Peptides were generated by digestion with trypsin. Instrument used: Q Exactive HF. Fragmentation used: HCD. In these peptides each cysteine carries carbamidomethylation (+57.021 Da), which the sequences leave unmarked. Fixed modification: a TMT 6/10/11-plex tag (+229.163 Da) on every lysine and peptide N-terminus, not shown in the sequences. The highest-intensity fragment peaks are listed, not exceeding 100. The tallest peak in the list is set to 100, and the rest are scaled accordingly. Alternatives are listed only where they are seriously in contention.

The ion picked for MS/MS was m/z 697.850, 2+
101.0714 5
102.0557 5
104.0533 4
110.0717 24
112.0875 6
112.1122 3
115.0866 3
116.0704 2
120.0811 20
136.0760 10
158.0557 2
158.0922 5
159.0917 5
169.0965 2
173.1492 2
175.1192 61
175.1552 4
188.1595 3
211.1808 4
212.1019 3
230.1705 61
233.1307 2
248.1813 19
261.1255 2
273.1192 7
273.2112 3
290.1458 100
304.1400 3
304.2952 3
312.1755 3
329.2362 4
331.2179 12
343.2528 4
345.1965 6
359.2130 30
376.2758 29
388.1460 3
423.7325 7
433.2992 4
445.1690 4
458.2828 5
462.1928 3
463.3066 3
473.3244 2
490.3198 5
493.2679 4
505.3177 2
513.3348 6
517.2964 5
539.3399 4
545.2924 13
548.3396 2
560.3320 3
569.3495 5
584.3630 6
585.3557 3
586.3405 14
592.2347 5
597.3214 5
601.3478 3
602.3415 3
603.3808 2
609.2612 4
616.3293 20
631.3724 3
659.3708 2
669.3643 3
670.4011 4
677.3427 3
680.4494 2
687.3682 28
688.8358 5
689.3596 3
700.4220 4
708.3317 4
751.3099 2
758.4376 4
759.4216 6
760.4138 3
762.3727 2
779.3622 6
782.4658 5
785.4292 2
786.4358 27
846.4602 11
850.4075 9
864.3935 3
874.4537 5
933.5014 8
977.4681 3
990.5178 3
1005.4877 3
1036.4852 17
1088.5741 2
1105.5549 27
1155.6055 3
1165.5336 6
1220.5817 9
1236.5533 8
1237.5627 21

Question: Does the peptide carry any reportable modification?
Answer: No, none to report.

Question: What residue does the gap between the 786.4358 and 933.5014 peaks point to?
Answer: Subtraction gives 147.0656, which matches the residue mass of phenylalanine (F) (147.0684).

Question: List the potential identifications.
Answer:
1) EWAAVFGDDR - 99%

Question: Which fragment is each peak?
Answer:
mz,ion
175.12,y1
290.15,y2
462.19,y4
609.26,y5
708.33,y6
779.36,y7
850.41,y8
1036.49,y9
359.21,b1
545.29,b2
616.33,b3
687.37,b4
786.44,b5
933.50,b6
990.52,b7
1105.55,b8
1220.58,b9
158.09,y1-NH3
273.12,y2-NH3
388.15,y3-NH3
445.17,y4-NH3
592.23,y5-NH3
669.36,b4-H2O
331.22,a1
517.30,a2
659.37,a4
758.44,a5
688.84,precursor-H2O++
102.06,imm(E)
112.09,imm(R-NH3)
120.08,imm(F)
159.09,imm(W)
230.17,tag ion

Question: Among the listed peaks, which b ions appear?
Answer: b1, b2, b3, b4, b5, b6, b7, b8 and b9.